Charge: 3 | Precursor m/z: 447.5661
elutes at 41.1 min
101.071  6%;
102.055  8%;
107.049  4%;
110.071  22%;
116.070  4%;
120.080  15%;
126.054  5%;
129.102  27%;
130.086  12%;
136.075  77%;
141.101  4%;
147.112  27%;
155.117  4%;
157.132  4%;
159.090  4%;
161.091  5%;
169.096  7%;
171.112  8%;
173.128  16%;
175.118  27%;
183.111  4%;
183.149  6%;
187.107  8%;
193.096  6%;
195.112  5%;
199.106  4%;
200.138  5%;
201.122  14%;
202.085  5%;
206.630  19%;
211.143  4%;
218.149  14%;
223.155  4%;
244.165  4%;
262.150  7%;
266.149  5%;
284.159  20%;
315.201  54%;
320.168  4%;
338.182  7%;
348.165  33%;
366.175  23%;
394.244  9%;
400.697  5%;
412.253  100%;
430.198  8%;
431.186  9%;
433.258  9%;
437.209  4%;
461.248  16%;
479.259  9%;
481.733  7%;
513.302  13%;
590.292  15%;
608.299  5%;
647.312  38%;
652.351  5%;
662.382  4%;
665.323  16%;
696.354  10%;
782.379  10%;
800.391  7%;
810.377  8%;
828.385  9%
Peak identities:
y1 +K	147.112
y2 +A	218.149
y3 +P	315.201
y4 +P	412.253
y4²⁺	206.630
y5 +T	513.302
b3 +EVH	366.175
b4 +I	479.259
b5 +E	608.299
b6 +G	665.323
b7 +Y	828.385
y1-H2O	129.102
y1-NH3	130.086
y2-H2O	200.138
y4-H2O	394.244
b3-H2O	348.165
b4-H2O	461.248
b5-H2O	590.292
b6-H2O	647.312
b7-H2O	810.377
a1	102.055
a2	201.122
a3	338.182
a7	800.391
internal-PA-CO	141.101
internal-PA	169.096
internal-TP-CO	171.112
internal-PP	195.112
internal-TP	199.106
internal-PPA	266.149
imm H	110.071
imm Y	136.075
Matches:
1. EVHIEGYTPPAK - 99%
Modified residues: none; Formula: C61H93N15O19; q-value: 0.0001; Protein match: Probable Fe(2+)-trafficking protein (VC_0451, Q9KUR4); Protein's organism: Vibrio cholerae; Stretches of unproven order: E1-H3

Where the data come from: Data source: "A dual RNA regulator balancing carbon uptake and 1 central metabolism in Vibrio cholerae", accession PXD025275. Taxonomy: Vibrio cholerae O1 biovar El Tor str. N16961. Experimental condition: material: cell lysate immunoprecipitate; genotype: wild type with SPA-tagged vcdP over-expression plasmid; treatment: anti-FLAG pull-down; medium: LB; time: mid-log phase. The enzyme used for digestion was trypsin. Acquired on Q Exactive Plus with HCD.